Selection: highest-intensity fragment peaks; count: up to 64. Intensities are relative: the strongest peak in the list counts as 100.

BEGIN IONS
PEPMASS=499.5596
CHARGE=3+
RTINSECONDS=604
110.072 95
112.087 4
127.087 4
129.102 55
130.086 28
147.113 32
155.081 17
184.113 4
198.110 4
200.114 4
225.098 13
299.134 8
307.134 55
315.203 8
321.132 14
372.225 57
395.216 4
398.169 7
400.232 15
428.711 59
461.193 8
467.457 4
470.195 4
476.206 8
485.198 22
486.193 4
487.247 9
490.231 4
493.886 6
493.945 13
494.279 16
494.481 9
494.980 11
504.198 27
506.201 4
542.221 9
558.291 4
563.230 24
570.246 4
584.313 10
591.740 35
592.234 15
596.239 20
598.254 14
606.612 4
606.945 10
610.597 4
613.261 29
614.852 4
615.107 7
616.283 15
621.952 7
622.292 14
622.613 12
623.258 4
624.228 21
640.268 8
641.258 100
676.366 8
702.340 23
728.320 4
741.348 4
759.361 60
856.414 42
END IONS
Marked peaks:
110.072: imm. H
112.087: imm. R-NH3
127.087: int PG-CO
129.102: y1-H2O+
130.086: y1-NH3+
147.113: y1+
155.081: int PG
200.114: b1+
225.098: int SH
299.134: int PGGS
315.203: y3+
321.132: b5++
372.225: y4+
398.169: b7++
428.711: y10++
461.193: b9-H2O++
470.195: b9++
476.206: a4+
485.198: int PGGSAD
486.193: b4-H2O+
487.247: y5+
493.886: parent-NH3+++
504.198: b4+
558.291: y6+
563.230: b11++
591.740: b12++
613.261: a5+
624.228: b5-NH3+
640.268: b13++
641.258: b5+
702.340: y8+
741.348: y9-H2O+
759.361: y9+
856.414: y10+
Sequence: [+43.0058]-RGC[+57.0215]SHPGGSADGPAK
Assignment confidence: 0.99
Competing matches: none in contention
Mods: carbamylation on the N-terminus and carbamidomethylation on C3 | Chemical formula: C58H93N23O22S | Theoretical neutral mass: 1495.6586 Da | Mass error: -1.1 ppm | Explained intensity: 73% | Bond coverage: 11 of 14 | Species: Homo sapiens | Measured neutral mass: 1495.657 Da | Order not fixed by the main ion series: G2-S4, G8-S9

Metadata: Material from Homo sapiens was analysed. Conditions of this sample: strain: U2OS; treatment: untreated; time: 0 h; extract: His10-SUMO-2 conjugate purification (denaturing). The peptides result from digestion with trypsin. How were the ions fragmented? By HCD.